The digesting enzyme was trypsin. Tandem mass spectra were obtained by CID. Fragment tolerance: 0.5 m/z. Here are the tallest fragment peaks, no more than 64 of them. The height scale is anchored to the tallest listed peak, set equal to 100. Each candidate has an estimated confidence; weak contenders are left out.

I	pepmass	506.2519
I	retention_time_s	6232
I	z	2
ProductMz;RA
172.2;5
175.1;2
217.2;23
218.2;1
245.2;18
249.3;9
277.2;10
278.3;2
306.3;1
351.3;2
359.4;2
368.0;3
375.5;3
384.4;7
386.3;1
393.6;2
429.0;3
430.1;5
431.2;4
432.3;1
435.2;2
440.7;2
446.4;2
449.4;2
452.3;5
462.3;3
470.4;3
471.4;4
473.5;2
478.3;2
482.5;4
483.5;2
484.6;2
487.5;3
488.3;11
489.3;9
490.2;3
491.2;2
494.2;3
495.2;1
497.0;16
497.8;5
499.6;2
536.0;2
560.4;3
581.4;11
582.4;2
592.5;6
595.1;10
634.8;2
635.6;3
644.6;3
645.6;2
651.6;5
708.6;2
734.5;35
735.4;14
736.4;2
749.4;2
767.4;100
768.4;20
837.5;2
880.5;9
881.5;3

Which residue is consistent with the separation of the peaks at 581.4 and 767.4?
The spacing comes out at 186.0. That corresponds to tryptophan (W), residue mass 186.1.

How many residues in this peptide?
A total of 8 residues.

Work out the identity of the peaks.
767.4 is y6, 217.2 is a2, 768.4 is y6 isotope, 245.2 is b2, 581.4 is y5, 880.5 is y7, 384.4 is y6++, 452.3 is y4, 560.4 is b4, 881.5 is y7 isotope, 582.4 is y5 isotope

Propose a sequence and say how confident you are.
MLWETFGK (prob. 99%)